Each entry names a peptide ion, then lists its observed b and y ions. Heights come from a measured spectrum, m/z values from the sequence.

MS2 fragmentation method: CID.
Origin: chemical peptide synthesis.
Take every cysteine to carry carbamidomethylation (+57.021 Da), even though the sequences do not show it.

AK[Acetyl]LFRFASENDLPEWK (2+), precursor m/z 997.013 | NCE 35
333.192 -> I=0.15 y2
355.234 -> I=0.01 b3
462.235 -> I=0.02 y3
515.746 -> I=0.01 y8^2+
546.795 -> I=0.01 b9^2+
559.287 -> I=0.40 y4
594.780 -> I=0.01 y10^2+
658.404 -> I=0.03 b5
661.330 -> I=0.02 b11^2+
672.372 -> I=0.42 y5
717.872 -> I=0.02 b12^2+
746.365 -> I=0.02 y12^2+
787.398 -> I=0.03 y6
805.472 -> I=0.03 b6
876.509 -> I=0.14 b7
901.441 -> I=0.07 y7
923.960 -> I=0.06 b15^2+
961.494 -> I=0.05 y15^2+
963.541 -> I=0.05 b8
1030.484 -> I=0.03 y8
1092.584 -> I=0.11 b9
1117.516 -> I=0.05 y9
1188.553 -> I=0.02 y10
1206.627 -> I=0.06 b10
1321.654 -> I=1.00 b11
1335.622 -> I=0.02 y11
1434.738 -> I=0.97 b12
1491.723 -> I=0.01 y12
1660.833 -> I=0.23 b14
1846.912 -> I=0.03 b15

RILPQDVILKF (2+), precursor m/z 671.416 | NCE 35
294.181 -> I=0.15 y2
362.211 -> I=0.03 b6^2+
383.277 -> I=0.11 b3
407.265 -> I=0.08 y3
411.745 -> I=0.09 b7^2+
468.287 -> I=0.11 b8^2+
520.349 -> I=0.04 y4
524.829 -> I=0.05 b9^2+
588.877 -> I=0.05 b10^2+
608.388 -> I=0.03 b5
619.418 -> I=0.21 y5
723.415 -> I=0.39 b6
822.483 -> I=0.29 b7
935.567 -> I=0.72 b8
959.556 -> I=0.06 y8
1048.651 -> I=1.00 b9
1176.746 -> I=0.02 b10

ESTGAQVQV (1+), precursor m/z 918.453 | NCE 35
345.213 -> I=0.04 y3
446.188 -> I=0.02 b5
473.272 -> I=0.13 y4
544.309 -> I=0.07 y5
574.247 -> I=0.27 b6
601.330 -> I=0.09 y6
673.315 -> I=1.00 b7
702.378 -> I=0.40 y7
801.374 -> I=0.78 b8

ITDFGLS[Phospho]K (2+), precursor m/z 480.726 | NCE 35
147.113 -> I=0.01 y1
215.139 -> I=0.45 b2
314.111 -> I=0.07 y2
316.146 -> I=0.01 y5^2+
330.166 -> I=0.11 b3
373.660 -> I=0.02 y6^2+
424.184 -> I=0.06 y7^2+
427.195 -> I=0.03 y3
534.256 -> I=0.03 b5
631.285 -> I=0.23 y5
647.340 -> I=0.06 b6
746.312 -> I=1.00 y6
814.338 -> I=0.02 b7
847.360 -> I=0.25 y7

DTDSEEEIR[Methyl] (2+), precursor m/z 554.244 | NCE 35
189.135 -> I=0.34 y1
217.082 -> I=0.27 b2
302.219 -> I=0.29 y2
332.109 -> I=0.16 b3
345.177 -> I=0.02 y5^2+
388.693 -> I=0.03 y6^2+
419.141 -> I=0.22 b4
431.261 -> I=0.31 y3
446.206 -> I=0.31 y7^2+
496.730 -> I=0.24 y8^2+
548.183 -> I=1.00 b5
560.304 -> I=0.38 y4
677.226 -> I=0.14 b6
689.346 -> I=0.40 y5
776.378 -> I=0.51 y6
806.269 -> I=0.20 b7
891.405 -> I=0.84 y7
919.353 -> I=0.29 b8
992.453 -> I=0.01 y8

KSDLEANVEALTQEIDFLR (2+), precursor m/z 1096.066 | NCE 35
435.271 -> I=0.18 y3
444.245 -> I=0.02 b4
550.298 -> I=0.14 y4
573.288 -> I=0.10 b5
636.328 -> I=0.02 b12^2+
644.325 -> I=0.14 b6
663.382 -> I=0.14 y5
717.385 -> I=0.01 y12^2+
758.368 -> I=0.06 b7
774.407 -> I=0.01 y13^2+
792.425 -> I=0.19 y6
809.925 -> I=0.02 y14^2+
821.420 -> I=0.03 b15^2+
857.436 -> I=0.28 b8
878.934 -> I=0.02 b16^2+
920.484 -> I=0.20 y7
930.989 -> I=0.05 y16^2+
952.468 -> I=0.05 b17^2+
986.479 -> I=0.24 b9
988.502 -> I=0.06 y17^2+
1009.010 -> I=0.04 b18^2+
1021.531 -> I=0.73 y8
1032.018 -> I=0.12 y18^2+
1057.516 -> I=0.16 b10
1134.615 -> I=0.42 y9
1170.600 -> I=0.28 b11
1205.652 -> I=0.77 y10
1271.648 -> I=0.12 b12
1334.695 -> I=1.00 y11
1399.706 -> I=0.11 b13
1433.763 -> I=0.44 y12
1528.749 -> I=0.11 b14
1547.806 -> I=0.48 y13
1618.844 -> I=0.48 y14
1641.833 -> I=0.14 b15
1747.886 -> I=0.19 y15
1756.860 -> I=0.30 b16
1860.970 -> I=0.18 y16
1903.928 -> I=0.04 b17
1975.997 -> I=0.04 y17

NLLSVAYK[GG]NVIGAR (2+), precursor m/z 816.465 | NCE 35
246.156 -> I=0.03 y2
303.178 -> I=0.46 y3
341.218 -> I=0.17 b3
416.262 -> I=0.36 y4
428.250 -> I=0.06 b4
436.259 -> I=0.02 y7^2+
515.330 -> I=0.13 y5
517.791 -> I=0.03 y8^2+
527.319 -> I=0.03 b5
553.309 -> I=0.10 y9^2+
598.356 -> I=0.14 b6
602.844 -> I=0.04 y10^2+
629.373 -> I=0.65 y6
646.359 -> I=0.21 y11^2+
693.891 -> I=0.05 b12^2+
702.902 -> I=0.45 y12^2+
759.444 -> I=0.41 y13^2+
761.419 -> I=0.06 b7
871.511 -> I=0.45 y7
1003.557 -> I=0.24 b8
1034.574 -> I=0.83 y8
1105.611 -> I=1.00 y9
1117.600 -> I=0.06 b9
1204.680 -> I=0.28 y10
1216.668 -> I=0.23 b10
1291.712 -> I=0.49 y11
1329.753 -> I=0.48 b11
1386.774 -> I=0.08 b12
1404.796 -> I=0.07 y12
1457.811 -> I=0.15 b13

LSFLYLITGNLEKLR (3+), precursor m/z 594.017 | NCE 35
201.123 -> I=0.12 b2
329.716 -> I=0.16 y5^2+
348.192 -> I=0.10 b3
386.737 -> I=0.03 y6^2+
415.248 -> I=0.14 y7^2+
416.298 -> I=0.04 y3
461.276 -> I=0.09 b4
465.772 -> I=0.10 y8^2+
522.314 -> I=0.31 y9^2+
545.341 -> I=0.02 y4
578.856 -> I=0.28 y10^2+
624.339 -> I=0.05 b5
660.388 -> I=0.78 y11^2+
716.930 -> I=0.42 y12^2+
737.423 -> I=0.04 b6
790.464 -> I=1.00 y13^2+
829.489 -> I=0.02 y7
833.980 -> I=0.34 y14^2+
850.507 -> I=0.02 b7
930.537 -> I=0.01 y8

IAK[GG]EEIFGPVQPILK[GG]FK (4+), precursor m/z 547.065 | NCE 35
185.128 -> I=0.03 b2
268.663 -> I=0.01 y3^2+
294.181 -> I=0.04 y2
325.205 -> I=0.06 y4^2+
343.179 -> I=0.03 b5^2+
362.894 -> I=0.02 y8^3+
381.747 -> I=0.06 y5^2+
395.245 -> I=0.02 y9^3+
399.721 -> I=0.29 b6^2+
414.252 -> I=0.06 y10^3+
427.266 -> I=0.03 b3
430.274 -> I=0.68 y6^2+
463.275 -> I=0.53 y11^3+
473.256 -> I=0.21 b7^2+
494.303 -> I=0.05 y7^2+
500.969 -> I=0.08 y12^3+
501.766 -> I=0.20 b8^2+
536.319 -> I=0.15 y3
550.293 -> I=0.03 b9^2+
556.309 -> I=0.04 b4
586.998 -> I=0.02 y14^3+
592.364 -> I=0.57 y9^2+
599.827 -> I=0.16 b10^2+
620.874 -> I=1.00 y10^2+
631.359 -> I=0.03 b15^3+
649.403 -> I=0.54 y4
663.856 -> I=0.35 b11^2+
667.710 -> I=0.15 y15^3+
680.382 -> I=0.03 b16^3+
685.352 -> I=0.20 b5
691.389 -> I=0.15 y16^3+
694.408 -> I=0.73 y11^2+
712.383 -> I=0.13 b12^2+
750.951 -> I=0.08 y12^2+
762.487 -> I=0.04 y5
768.925 -> I=0.06 b13^2+
798.436 -> I=0.26 b6
815.472 -> I=0.01 y13^2+
825.467 -> I=0.01 b14^2+
859.540 -> I=0.42 y6
945.504 -> I=0.04 b7
946.536 -> I=0.02 b15^2+
987.599 -> I=0.01 y7
1002.525 -> I=0.02 b8

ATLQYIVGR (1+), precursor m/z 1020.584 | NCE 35
331.209 -> I=0.20 y3
414.235 -> I=0.32 b4
444.293 -> I=0.38 y4
577.298 -> I=1.00 b5
607.356 -> I=0.66 y5
690.382 -> I=0.63 b6
735.415 -> I=0.29 y6
789.451 -> I=0.28 b7
846.472 -> I=0.10 b8
848.499 -> I=0.57 y7
949.547 -> I=0.06 y8

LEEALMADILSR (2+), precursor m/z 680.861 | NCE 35
243.134 -> I=0.11 b2
262.151 -> I=0.26 y2
372.177 -> I=0.09 b3
375.235 -> I=0.19 y3
443.214 -> I=0.14 b4
488.319 -> I=0.15 y4
556.298 -> I=0.39 b5
559.797 -> I=0.05 y10^2+
603.346 -> I=0.41 y5
624.319 -> I=0.01 y11^2+
674.383 -> I=0.53 y6
687.338 -> I=0.07 b6
758.375 -> I=0.23 b7
805.424 -> I=1.00 y7
873.402 -> I=0.10 b8
918.508 -> I=0.34 y8
986.486 -> I=0.18 b9
989.545 -> I=0.17 y9
1099.570 -> I=0.39 b10
1118.587 -> I=0.28 y10
1186.602 -> I=0.07 b11

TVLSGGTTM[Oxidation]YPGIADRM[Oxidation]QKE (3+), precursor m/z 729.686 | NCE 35
314.207 -> I=0.04 b3
401.239 -> I=0.04 b4
580.790 -> I=0.03 y10^2+
707.350 -> I=0.03 y5
717.378 -> I=0.07 b8
786.363 -> I=0.11 y13^2+
836.887 -> I=0.05 y14^2+
865.398 -> I=0.15 y15^2+
893.909 -> I=0.84 y16^2+
937.425 -> I=0.89 y17^2+
993.967 -> I=1.00 y18^2+

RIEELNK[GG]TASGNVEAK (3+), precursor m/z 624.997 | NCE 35
200.121 -> I=0.02 b3^2+
218.150 -> I=0.12 y2
270.192 -> I=0.04 b2
347.193 -> I=0.05 y3
399.235 -> I=0.19 b3
446.261 -> I=0.05 y4
499.275 -> I=0.43 b7^2+
528.278 -> I=0.37 b4
549.799 -> I=0.24 b8^2+
560.304 -> I=0.32 y5
585.317 -> I=0.25 b9^2+
617.325 -> I=0.37 y6
628.833 -> I=0.01 b10^2+
641.362 -> I=0.47 b5
657.344 -> I=0.04 b11^2+
673.357 -> I=0.09 y12^2+
704.357 -> I=0.94 y7
714.365 -> I=0.02 b12^2+
737.878 -> I=0.03 y13^2+
755.405 -> I=0.71 b6
763.900 -> I=0.09 b13^2+
775.394 -> I=1.00 y8
802.400 -> I=0.01 y14^2+
828.421 -> I=0.28 b14^2+
863.940 -> I=0.06 b15^2+
876.442 -> I=0.70 y9
997.543 -> I=0.05 b7
1098.590 -> I=0.01 b8
1118.580 -> I=0.01 y10